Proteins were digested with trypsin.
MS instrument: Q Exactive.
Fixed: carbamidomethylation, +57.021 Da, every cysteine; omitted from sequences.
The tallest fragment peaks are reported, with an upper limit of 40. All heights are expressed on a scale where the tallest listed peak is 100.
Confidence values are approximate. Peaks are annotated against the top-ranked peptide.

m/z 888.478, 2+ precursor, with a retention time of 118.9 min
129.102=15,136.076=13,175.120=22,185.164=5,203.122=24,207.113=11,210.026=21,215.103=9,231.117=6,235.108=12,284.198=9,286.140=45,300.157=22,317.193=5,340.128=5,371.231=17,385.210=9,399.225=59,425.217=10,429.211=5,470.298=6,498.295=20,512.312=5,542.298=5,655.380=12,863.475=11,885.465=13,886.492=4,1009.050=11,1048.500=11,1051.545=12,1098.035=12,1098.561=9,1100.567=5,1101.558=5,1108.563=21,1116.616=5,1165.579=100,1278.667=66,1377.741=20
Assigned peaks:
175.12: y1
317.19: y3
863.48: y8
1051.55: y10
1108.56: y11
1165.58: y12
1278.67: y13
1377.74: y14
215.10: b2
286.14: b3
399.23: b4
498.30: b5
1098.56: b12
371.23: a4
470.30: a5
284.20: int. ALV
300.16: int. DAL
Match: VDALVIGGGMANTFLAAR
Confidence in the match: 0.99
Modifications: none | Elemental formula: C78H130N22O23S | Theoretical neutral mass: 1774.9400 Da | Observed mass: 1774.941 Da